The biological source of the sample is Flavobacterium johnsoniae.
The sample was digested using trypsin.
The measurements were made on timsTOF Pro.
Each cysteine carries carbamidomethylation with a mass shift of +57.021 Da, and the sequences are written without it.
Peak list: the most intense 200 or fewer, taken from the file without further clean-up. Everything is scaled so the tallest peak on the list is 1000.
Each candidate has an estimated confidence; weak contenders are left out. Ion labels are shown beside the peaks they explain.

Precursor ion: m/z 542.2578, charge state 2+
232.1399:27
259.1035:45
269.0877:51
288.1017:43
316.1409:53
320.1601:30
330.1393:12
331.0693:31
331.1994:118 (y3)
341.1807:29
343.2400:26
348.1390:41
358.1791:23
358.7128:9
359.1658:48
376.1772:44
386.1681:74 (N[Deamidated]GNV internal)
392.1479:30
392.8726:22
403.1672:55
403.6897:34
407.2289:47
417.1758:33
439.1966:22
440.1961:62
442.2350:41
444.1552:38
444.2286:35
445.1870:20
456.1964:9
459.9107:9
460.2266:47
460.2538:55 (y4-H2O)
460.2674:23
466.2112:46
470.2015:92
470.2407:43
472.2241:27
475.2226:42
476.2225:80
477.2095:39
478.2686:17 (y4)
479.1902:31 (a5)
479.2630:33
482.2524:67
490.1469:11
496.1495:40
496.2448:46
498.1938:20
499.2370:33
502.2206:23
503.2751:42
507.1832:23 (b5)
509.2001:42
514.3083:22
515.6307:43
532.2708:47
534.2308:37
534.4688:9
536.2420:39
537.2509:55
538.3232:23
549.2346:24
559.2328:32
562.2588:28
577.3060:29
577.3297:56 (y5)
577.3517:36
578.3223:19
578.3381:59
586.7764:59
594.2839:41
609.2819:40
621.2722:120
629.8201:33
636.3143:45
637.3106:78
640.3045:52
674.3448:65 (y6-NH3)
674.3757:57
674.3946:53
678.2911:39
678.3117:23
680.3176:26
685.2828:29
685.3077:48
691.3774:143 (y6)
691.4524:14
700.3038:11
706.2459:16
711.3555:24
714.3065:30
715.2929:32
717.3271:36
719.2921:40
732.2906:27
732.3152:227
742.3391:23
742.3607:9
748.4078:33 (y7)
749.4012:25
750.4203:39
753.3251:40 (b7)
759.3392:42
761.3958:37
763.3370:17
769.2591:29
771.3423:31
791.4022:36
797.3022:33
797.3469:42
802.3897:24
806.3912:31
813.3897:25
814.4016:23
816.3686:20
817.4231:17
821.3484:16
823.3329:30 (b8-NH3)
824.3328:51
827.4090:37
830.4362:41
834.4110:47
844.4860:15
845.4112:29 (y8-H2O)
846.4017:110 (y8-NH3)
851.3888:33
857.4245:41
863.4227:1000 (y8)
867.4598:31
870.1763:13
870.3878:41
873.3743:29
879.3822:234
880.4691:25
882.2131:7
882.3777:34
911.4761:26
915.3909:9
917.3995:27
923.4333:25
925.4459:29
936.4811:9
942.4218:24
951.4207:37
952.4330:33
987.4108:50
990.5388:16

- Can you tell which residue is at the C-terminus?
  Lysine, written K.

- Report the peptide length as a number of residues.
  A total of 10 residues.

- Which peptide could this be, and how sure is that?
  GYN[Deamidated]GNVFSPK (probable, 95%)

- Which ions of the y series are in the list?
  y3, y4, y5, y6, y7 and y8.

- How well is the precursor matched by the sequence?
  Theoretical m/z = 542.2589, thus error = -2.1 ppm.

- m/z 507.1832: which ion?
  m/z: 507.1832 | Ion: b5 | Description: the first 5 residues (GYNGN), charge 1+

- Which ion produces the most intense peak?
  At m/z 863.4227: y8, corresponding to the last 8 residues (NGNVFSPK), charge 1+.